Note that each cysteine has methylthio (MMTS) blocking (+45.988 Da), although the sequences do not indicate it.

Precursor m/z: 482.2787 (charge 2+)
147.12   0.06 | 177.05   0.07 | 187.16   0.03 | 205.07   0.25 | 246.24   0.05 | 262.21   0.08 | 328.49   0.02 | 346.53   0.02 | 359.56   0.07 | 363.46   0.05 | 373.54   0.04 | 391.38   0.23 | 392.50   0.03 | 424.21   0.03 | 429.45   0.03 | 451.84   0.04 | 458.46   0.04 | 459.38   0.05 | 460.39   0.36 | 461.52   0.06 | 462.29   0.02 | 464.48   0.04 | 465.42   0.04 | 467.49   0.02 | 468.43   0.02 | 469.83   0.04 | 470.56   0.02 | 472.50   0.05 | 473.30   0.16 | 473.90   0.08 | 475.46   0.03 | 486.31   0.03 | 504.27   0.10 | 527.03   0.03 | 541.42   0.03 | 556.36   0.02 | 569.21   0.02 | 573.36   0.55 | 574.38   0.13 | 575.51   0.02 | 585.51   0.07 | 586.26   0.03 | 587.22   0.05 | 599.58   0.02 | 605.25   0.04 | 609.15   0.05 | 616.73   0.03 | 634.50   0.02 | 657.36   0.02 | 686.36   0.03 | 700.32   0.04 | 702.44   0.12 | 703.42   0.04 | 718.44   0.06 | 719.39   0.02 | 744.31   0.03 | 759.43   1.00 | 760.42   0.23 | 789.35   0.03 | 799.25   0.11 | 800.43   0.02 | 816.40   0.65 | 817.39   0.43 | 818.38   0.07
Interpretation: FGGEITLVK
Posterior probability: 0.99
Modifications: none; Monoisotopic mass: 962.5437 Da
Fragment matches: 759.43: y7 | 816.40: y8 | 573.36: y5 | 460.39: y4 | 205.07: b2 | 391.38: b4 | 760.42: y7 isotope | 473.30: precursor-H2O^2+ | 574.38: y5 isotope | 702.44: y6 | 504.27: b5 | 262.21: b3 | 177.05: a2 | 718.44: b7 | 147.12: y1 | 461.52: y4 isotope | 246.24: y2 | 587.22: b6-H2O | 703.42: y6 isotope | 605.25: b6 | 700.32: b7-H2O | 187.16: b2-H2O | 486.31: b5-H2O | 392.50: b4 isotope | 556.36: y5-NH3 | 719.39: b7 isotope

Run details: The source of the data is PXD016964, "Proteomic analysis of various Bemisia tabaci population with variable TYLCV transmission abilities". The sample was sourced from Bemisia tabaci. Sample conditions: material: whole adult insects; medium: cotton seedlings. The digestion used trypsin. MS used: LTQ Orbitrap Velos. Expect fragment mass errors of up to 0.5 m/z.